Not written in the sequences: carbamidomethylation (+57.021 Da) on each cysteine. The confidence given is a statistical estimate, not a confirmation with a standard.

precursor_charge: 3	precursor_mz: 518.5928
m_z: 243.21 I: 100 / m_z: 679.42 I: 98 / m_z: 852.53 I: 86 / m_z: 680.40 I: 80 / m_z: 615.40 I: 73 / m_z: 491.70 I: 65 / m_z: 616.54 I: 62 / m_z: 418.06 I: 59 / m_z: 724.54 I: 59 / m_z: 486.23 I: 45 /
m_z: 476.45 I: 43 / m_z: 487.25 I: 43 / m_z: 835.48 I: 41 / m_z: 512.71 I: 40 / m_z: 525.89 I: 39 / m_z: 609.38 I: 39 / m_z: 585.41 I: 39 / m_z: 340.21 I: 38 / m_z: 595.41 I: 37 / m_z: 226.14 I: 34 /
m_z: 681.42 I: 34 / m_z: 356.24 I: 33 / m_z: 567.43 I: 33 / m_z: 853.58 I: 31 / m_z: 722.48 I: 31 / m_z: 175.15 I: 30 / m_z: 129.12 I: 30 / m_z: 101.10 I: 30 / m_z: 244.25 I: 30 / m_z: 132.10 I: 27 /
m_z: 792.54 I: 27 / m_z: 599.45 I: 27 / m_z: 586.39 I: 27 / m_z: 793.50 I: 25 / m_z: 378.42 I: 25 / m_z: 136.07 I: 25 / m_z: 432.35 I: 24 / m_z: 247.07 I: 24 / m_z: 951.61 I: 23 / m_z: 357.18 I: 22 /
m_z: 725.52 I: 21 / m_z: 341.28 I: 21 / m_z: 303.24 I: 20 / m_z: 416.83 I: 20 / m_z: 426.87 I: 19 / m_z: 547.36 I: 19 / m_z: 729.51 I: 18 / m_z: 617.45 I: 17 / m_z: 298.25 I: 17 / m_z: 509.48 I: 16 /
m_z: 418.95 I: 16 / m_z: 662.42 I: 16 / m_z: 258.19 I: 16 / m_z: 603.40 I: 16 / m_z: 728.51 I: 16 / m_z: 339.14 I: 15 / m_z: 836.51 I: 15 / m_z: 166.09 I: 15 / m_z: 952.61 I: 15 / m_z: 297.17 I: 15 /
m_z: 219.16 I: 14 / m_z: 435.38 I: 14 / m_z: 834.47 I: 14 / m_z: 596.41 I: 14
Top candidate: QEVM[+15.9949]VVQEYEKR [0.99]
PTMs: oxidation on M4
Chemical formula: C66H108N18O23S
Monoisotopic mass: 1552.7555 Da
Mass error: +0.7 ppm
Matched intensity: 30%
Bonds covered: 10 of 11
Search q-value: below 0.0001
Order taken from the database: Q1-E2
Assigned peaks: 175.15 y1, 303.24 y2, 432.35 y3, 595.41 y4, 298.25 y4(2+), 724.54 y5, 852.53 y6, 426.87 y6(2+), 951.61 y7, 476.45 y7(2+), 525.89 y8(2+), 599.45 y9(2+), 258.19 b2, 603.40 b5, 101.10 a1, 512.71 prec-H2O(3+), 136.07 Y immonium, 596.41 y4 isotope, 725.52 y5 isotope, 853.58 y6 isotope, 952.61 y7 isotope

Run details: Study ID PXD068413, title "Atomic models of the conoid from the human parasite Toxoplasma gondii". Sample from Toxoplasma gondii. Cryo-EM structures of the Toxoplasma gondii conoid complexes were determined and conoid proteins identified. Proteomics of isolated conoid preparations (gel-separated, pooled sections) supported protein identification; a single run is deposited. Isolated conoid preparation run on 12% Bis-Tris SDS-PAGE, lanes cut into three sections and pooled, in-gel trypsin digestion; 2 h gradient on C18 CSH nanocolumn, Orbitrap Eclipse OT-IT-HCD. The protease here was trypsin. The data come from Orbitrap Eclipse. Fragment m/z values are accurate only to about 0.5.